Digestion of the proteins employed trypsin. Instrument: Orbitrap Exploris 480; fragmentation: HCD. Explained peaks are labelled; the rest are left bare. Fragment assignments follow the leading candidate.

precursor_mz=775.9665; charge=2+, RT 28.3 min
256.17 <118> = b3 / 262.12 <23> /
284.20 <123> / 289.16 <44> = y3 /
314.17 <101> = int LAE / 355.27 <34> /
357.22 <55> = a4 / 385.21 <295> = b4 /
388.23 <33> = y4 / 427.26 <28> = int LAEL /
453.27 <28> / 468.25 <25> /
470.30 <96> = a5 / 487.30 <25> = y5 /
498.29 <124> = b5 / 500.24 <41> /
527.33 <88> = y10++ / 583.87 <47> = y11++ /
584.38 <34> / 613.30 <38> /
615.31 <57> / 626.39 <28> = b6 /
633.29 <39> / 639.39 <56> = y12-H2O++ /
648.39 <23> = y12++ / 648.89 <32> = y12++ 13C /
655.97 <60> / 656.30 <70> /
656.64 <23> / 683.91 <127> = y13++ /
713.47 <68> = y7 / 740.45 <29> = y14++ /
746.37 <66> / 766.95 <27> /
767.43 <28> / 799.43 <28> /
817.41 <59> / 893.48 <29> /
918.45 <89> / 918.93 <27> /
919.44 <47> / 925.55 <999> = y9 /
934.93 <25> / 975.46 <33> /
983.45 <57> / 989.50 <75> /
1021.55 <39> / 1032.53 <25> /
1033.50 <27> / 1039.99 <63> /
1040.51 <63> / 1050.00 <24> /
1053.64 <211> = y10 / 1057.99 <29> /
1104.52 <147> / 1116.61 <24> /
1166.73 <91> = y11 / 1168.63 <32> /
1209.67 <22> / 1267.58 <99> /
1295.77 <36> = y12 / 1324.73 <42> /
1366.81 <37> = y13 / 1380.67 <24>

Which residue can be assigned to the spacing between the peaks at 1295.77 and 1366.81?
The gap equals 71.04 and corresponds to alanine (A), which has a residue mass of 71.04.

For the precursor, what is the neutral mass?
Evaluating 2 × (m/z − 1.00728) gives 1549.918 Da.

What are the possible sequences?
ALAELKPDLIVVGGR
P(correct): 99%
Looks chimeric with: GILYDATALEEAER/2 at m/z 775.89, with b3 284.20; y5 633.29; y6 746.37; y7 817.41; y8 918.45; y10 1104.52; y11 1267.58; y12 1380.67